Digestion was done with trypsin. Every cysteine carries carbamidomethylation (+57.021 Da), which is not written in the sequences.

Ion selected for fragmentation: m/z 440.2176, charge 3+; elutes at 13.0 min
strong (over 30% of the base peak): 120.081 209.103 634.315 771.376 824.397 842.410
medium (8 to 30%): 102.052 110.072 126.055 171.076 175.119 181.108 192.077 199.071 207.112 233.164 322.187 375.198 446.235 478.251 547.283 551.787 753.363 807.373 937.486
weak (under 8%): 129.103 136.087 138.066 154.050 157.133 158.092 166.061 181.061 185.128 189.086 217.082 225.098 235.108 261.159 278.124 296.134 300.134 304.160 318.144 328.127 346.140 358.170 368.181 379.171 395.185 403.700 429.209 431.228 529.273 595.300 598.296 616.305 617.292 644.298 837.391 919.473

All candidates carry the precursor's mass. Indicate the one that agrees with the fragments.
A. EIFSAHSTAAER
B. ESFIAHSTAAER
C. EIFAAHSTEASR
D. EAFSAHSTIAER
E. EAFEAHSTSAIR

B; ESFIAHSTAAER.

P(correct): 0.99
Annotated peaks: y6 634.32, F immonium 120.08, y7 771.38, y8 842.41, internal AH 209.10, y8-H2O 824.40, H immonium 110.07, y7-H2O 753.36, y5 547.28, y9^2+ 478.25, y4 446.24, internal FI-CO 233.16, y1 175.12, y3 375.20, b2-H2O 199.07, internal AH-CO 181.11, y10^2+ 551.79, internal SF-CO 207.11, internal IAH 322.19, y9-H2O 937.49, a2 189.09, y6-H2O 616.31, internal HS 225.10, internal AHS 296.13, internal FI 261.16, y2 304.16, internal AHS-H2O 278.12, internal SF 235.11, b3-H2O 346.14, b2 217.08, y11^2+ 595.30, internal IA-CO 157.13, y1-NH3 158.09, y6-NH3 617.29, y5-H2O 529.27, internal IA 185.13, y3-NH3 358.17, y4-NH3 429.21